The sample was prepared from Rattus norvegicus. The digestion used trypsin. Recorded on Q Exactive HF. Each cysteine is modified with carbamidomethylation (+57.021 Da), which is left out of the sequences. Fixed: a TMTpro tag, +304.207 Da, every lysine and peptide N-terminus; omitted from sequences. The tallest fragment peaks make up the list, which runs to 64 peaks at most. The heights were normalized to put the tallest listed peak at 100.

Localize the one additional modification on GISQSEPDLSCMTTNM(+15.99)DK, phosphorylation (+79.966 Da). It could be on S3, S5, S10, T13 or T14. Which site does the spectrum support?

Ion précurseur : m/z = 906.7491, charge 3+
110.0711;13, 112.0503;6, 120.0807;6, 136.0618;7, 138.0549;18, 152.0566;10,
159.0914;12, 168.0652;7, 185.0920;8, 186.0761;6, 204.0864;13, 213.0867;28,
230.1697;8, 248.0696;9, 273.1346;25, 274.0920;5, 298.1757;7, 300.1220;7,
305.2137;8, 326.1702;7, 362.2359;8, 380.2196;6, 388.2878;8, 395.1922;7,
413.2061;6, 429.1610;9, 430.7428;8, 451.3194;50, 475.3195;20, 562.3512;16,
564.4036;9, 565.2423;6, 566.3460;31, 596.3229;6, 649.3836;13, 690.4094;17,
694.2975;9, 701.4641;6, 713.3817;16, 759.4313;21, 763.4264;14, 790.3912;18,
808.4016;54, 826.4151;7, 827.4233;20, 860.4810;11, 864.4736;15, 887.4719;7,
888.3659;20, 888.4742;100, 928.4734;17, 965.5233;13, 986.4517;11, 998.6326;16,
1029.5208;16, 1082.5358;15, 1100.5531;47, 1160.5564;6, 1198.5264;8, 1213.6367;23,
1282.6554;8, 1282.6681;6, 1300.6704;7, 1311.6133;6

Judged by b3 at 562.3512 and b4 at 690.4094, the fit is to S5 and not to S3. Looking at b6 at 986.4517, b8 at 1198.5264 and b9 at 1311.6133, the match is with S5, not with S10. S5 fits b6 at 986.4517, y6 at 1029.5208 and b8 at 1198.5264; the alternative, T13, fails to. The modified site is S5, giving GISQS(+79.97)EPDLSCMTTNM(+15.99)DK.

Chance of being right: 0.99
Peaks accounted for:
y1 451.3194
y2 566.3460
y3 713.3817
y4 827.4233
y5 928.4734
y6 1029.5208
y7 1160.5564
b1 362.2359
b2 475.3195
b3 562.3512
b4 690.4094
b6 986.4517
b8 1198.5264
b9 1311.6133
y3-CH4SO 649.3836
y4-CH4SO 763.4264
y5-CH4SO 864.4736
y6-CH4SO 965.5233
b5-H3PO4 759.4313
b6-H3PO4 888.4742
b8-H3PO4 1100.5531
b9-H3PO4 1213.6367
b10-H3PO4 1300.6704
internal-PD-CO 185.0920
internal-PD 213.0867
internal-SC 248.0696
internal-PDL 326.1702
whole tag 305.2137